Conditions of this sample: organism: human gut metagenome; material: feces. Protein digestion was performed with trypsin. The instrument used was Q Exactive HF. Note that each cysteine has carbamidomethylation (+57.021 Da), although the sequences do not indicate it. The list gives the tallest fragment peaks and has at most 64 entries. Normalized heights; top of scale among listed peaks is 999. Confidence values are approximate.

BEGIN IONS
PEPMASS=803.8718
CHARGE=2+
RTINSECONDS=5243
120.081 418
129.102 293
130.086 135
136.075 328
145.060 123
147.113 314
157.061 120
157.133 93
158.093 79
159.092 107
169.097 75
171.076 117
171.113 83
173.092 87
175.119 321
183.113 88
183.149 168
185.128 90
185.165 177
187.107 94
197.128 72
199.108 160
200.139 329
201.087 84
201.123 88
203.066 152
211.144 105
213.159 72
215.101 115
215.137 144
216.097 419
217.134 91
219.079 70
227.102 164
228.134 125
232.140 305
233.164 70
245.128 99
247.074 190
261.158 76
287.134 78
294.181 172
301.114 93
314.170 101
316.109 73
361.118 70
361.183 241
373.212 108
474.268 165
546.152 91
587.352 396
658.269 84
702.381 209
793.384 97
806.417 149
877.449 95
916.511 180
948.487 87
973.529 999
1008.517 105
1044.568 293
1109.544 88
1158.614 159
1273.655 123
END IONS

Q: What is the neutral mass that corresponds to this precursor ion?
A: The expression (m/z − 1.00728) × 2 evaluates to 1605.729 Da.

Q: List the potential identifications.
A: SDMDNAGLTDIIEGR
Confidence: near certain, 99%

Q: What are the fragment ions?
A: y1-NH3 at 158.093, y1 at 175.119, b2 at 203.066, y2 at 232.140, int. DNA at 301.114, int. MDN at 361.118, y3 at 361.183, y4 at 474.268, b5-NH3 at 546.152, y5 at 587.352, y6 at 702.381, y8 at 916.511, y9 at 973.529, y10 at 1044.568, y11 at 1158.614

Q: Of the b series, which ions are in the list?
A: b2.

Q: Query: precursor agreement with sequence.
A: We calculate m/z 803.8725, so the error is -0.9 ppm.

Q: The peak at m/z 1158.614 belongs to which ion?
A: Ion y11 is the peak at m/z 1158.614: the last 11 residues (NAGLTDIIEGR), charge 1+.